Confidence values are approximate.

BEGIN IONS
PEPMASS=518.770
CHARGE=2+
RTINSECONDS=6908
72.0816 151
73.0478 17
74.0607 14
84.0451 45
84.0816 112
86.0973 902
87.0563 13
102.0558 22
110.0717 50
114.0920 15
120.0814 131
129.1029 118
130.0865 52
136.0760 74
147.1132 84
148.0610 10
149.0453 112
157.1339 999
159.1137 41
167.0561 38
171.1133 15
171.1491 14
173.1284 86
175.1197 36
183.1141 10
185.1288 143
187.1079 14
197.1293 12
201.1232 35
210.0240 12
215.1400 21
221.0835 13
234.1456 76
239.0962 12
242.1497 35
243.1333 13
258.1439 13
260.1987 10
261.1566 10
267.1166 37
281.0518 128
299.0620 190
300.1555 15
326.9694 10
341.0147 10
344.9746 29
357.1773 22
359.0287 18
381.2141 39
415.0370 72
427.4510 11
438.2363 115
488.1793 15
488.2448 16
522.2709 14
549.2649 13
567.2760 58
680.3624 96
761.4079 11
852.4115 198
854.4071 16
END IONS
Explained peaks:
mz,ion
147.1132,y1
234.1456,y2
381.2141,y3
438.2363,y4
567.2760,y5
680.3624,y6
852.4115,y8
185.1288,b2
242.1497,b3
357.1773,b4
129.1029,y1-H2O
130.0865,y1-NH3
549.2649,y5-H2O
157.1339,a2
171.1133,IG internal
215.1400,LE-CO internal
243.1333,LE internal
300.1555,LEG internal
84.0451,imm E-H2O
84.0816,imm K-NH3
86.0973,imm L/I
102.0558,imm E
120.0814,imm F
Putative peptide: AIGDLEGFSK (confidence 99%)
Modifications: none; Theoretical neutral mass: 1035.5237 Da; Cleavages seen: 8 of 9; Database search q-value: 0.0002; Observed mass: 1035.525 Da; Residues whose order the peaks leave open: A1-I2

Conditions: Conditions of this sample: organism: Helicobacter pylori. The enzyme used for digestion was trypsin.